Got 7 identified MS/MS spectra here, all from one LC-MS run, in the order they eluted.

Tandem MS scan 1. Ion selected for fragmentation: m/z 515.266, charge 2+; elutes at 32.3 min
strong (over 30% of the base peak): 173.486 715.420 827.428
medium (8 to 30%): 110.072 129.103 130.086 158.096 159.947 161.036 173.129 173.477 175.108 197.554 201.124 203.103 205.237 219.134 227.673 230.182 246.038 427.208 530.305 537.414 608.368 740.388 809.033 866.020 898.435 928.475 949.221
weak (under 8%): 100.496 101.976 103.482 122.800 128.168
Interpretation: TTSTRTYSL (secure)
Elemental formula: C43H72N12O17
Ion assignments: 827.428 is y7 | 928.475 is y8 | 175.108 is a2 | 898.435 is b8 | 203.103 is b2 | 201.124 is y2-H2O | 219.134 is y2

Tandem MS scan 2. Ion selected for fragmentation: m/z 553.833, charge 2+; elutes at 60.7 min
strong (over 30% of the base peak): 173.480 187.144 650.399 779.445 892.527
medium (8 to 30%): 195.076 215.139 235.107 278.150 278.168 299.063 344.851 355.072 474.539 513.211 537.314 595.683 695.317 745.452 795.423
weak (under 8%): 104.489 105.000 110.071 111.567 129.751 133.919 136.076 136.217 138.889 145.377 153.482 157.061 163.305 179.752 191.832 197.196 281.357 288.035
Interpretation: TLLEISKRF (probable)
Elemental formula: C51H87N13O14
Ion assignments: 892.527 is y7 | 779.445 is y6 | 187.144 is a2 | 650.399 is y5 | 215.139 is b2 | 537.314 is y4

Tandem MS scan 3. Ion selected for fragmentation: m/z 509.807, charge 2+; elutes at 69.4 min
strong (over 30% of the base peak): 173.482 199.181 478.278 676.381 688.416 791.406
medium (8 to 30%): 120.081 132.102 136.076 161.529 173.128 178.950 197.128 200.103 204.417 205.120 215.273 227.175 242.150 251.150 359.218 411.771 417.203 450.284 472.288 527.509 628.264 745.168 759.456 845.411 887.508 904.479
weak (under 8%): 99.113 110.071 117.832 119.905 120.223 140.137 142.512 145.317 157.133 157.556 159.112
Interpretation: HLAGVPLAQI (secure)
Elemental formula: C47H79N13O12
Ion assignments: 478.278 is b5 | 688.416 is b7 | 450.284 is a5 | 251.150 is b2 | 242.150 is y2-H2O | 759.456 is b8 | 887.508 is b9 | 132.102 is y1 | 110.071 is imm(H)

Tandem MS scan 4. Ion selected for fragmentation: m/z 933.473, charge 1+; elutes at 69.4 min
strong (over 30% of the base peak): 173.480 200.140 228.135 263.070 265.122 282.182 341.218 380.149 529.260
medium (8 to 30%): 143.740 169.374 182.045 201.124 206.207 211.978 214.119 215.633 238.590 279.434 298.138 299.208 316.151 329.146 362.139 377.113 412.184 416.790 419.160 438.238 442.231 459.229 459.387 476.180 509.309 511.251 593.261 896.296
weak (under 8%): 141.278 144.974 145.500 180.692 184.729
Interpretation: NLIGGVDM[+15.9949]V (secure)
Elemental formula: C39H68N10O14S
Ion assignments: 200.140 is a2 | 380.149 is y3 | 228.135 is b2 | 341.218 is b3 | 529.260 is y6-CH4SO | 265.122 is y2 | 593.261 is y6 | 316.151 is y3-CH4SO | 362.139 is y3-H2O | 329.146 is int GGVD | 419.160 is int GVDM[+15.9949] | 214.119 is int GGV | 201.124 is y2-CH4SO | 438.238 is b5-NH3

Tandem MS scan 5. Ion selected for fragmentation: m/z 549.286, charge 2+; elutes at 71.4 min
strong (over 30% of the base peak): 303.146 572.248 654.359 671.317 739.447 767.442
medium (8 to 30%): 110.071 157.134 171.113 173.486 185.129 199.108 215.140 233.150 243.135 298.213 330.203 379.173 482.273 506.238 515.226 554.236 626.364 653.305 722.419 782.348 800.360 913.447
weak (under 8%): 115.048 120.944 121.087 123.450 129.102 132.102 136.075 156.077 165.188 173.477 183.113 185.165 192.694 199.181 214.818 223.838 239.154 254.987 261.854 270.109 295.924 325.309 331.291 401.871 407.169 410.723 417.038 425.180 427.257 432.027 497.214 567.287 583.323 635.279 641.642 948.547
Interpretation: ALIEVGPDHF (secure)
Elemental formula: C51H76N12O15
Ion assignments: 572.248 is y5 | 671.317 is y6 | 303.146 is y2 | 800.360 is y7 | 157.134 is a2 | 185.129 is b2 | 913.447 is y8 | 782.348 is y7-H2O | 515.226 is y4 | 653.305 is y6-H2O | 554.236 is y5-H2O | 298.213 is b3 | 110.071 is imm(H) | 497.214 is y4-H2O | 407.169 is int GPDH | 427.257 is b4 | 270.109 is int GPD

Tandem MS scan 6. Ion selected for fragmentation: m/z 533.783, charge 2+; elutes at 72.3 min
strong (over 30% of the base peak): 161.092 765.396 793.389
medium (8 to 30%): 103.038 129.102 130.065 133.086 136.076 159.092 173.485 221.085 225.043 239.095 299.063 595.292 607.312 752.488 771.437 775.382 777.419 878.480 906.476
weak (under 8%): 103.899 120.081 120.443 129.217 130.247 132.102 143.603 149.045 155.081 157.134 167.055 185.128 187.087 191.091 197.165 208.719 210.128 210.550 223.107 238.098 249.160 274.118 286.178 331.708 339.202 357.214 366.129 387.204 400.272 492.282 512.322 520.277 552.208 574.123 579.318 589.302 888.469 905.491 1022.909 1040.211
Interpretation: KIDYSWIAA (secure)
Elemental formula: C51H75N11O14
Ion assignments: 793.389 is b6 | 765.396 is a6 | 161.092 is y2 | 906.476 is b7 | 775.382 is b6-H2O | 136.076 is imm(Y) | 607.312 is b5 | 159.092 is imm(W) | 878.480 is a7 | 579.318 is a5 | 357.214 is b3 | 274.118 is int SW | 888.469 is b7-H2O | 520.277 is b4 | 589.302 is b5-H2O | 552.208 is int DYSW | 366.129 is int DYS | 492.282 is a4 | 185.128 is int IA | 387.204 is int SWI | 339.202 is b3-H2O | 157.134 is int IA-CO

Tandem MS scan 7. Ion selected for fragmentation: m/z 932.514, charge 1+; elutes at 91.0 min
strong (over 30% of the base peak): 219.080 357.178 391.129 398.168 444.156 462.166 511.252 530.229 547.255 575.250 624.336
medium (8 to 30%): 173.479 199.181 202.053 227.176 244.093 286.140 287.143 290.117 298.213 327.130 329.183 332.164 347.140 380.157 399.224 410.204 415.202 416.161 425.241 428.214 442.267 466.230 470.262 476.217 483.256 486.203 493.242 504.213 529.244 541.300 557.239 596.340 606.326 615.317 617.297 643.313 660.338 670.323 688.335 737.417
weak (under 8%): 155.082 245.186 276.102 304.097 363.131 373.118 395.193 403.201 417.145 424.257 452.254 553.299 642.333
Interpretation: AM[+15.9949]AGDIILL (probable); M[+15.9949]DQALLLI (outside chance)
Elemental formula: C41H73N9O13S
Ion assignments (top candidate): 462.166 is b5 | 575.250 is b6 | 511.252 is b6-CH4SO | 219.080 is b2 | 391.129 is int M[+15.9949]AGD | 547.255 is a6 | 624.336 is b7-CH4SO | 444.156 is b5-H2O | 357.178 is int AGDI | 398.168 is b5-CH4SO | 688.335 is b7 | 557.239 is b6-H2O | 290.117 is b3 | 244.093 is int AGD | 660.338 is a7 | 286.140 is int GDI | 670.323 is b7-H2O | 227.176 is y2-H2O | 347.140 is b4 | 399.224 is int GDII | 737.417 is b8-CH4SO | 276.102 is int M[+15.9949]AG | 245.186 is y2 | 155.082 is b2-CH4SO

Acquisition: Species of origin: Homo sapiens. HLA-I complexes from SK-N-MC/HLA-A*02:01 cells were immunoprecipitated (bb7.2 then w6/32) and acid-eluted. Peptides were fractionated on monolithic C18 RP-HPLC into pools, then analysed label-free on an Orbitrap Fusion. The sample: run type: fraction series; strain: SK-N-MC expressing HLA-A*02:01; material: cells; health: Ewing sarcoma; treatment: untreated; extract: HLA class I peptides (bb7.2 immunoprecipitation); fraction: 3. Peptides analyzed as is, no protease digest. Mass spectrometer: Orbitrap Fusion.